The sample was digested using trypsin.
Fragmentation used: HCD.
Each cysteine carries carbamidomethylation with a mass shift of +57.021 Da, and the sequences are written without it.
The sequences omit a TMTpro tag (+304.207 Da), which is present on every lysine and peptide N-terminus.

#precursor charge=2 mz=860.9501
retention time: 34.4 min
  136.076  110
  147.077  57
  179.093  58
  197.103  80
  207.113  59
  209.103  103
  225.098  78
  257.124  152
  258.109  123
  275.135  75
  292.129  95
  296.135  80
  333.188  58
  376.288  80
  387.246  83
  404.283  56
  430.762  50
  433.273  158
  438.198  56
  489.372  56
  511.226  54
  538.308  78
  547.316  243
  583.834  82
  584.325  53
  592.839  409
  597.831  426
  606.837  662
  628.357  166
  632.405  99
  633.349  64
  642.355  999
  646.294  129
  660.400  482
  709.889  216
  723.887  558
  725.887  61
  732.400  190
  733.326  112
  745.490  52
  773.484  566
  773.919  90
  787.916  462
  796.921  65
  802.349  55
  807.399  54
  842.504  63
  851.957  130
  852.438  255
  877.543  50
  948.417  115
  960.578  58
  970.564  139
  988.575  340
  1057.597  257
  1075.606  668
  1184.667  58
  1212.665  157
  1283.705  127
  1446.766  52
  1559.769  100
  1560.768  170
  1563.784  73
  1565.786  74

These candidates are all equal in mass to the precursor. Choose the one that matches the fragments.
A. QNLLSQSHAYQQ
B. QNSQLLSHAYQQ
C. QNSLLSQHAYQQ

QNLLSQSHAYQQ, option A.

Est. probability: 99%
Assignments: 642.355 is b9++, 1075.606 is b7, 606.837 is b8++, 773.484 is b4, 723.887 is b10++, 660.400 is b3, 787.916 is b11++, 597.831 is b8-H2O++, 988.575 is b6, 1057.597 is b7-H2O, 852.438 is precursor-NH3++, 547.316 is b2, 433.273 is b1, 1212.665 is b8, 257.124 is y2-H2O, 970.564 is b6-H2O, 646.294 is y5, 1283.705 is b9, 258.109 is y2-NH3, 948.417 is y8, 733.326 is y6, 136.076 is immonium Y, 209.103 is internal-HA, 632.405 is a3, 292.129 is internal-YQ, 197.103 is internal-SH-CO, 296.135 is internal-SHA, 225.098 is internal-SH, 275.135 is y2, 633.349 is b9-H2O++, 842.504 is b5-H2O, 960.578 is a6, 1184.667 is a8, 147.077 is y1, 438.198 is y3, 745.490 is a4, 1446.766 is b10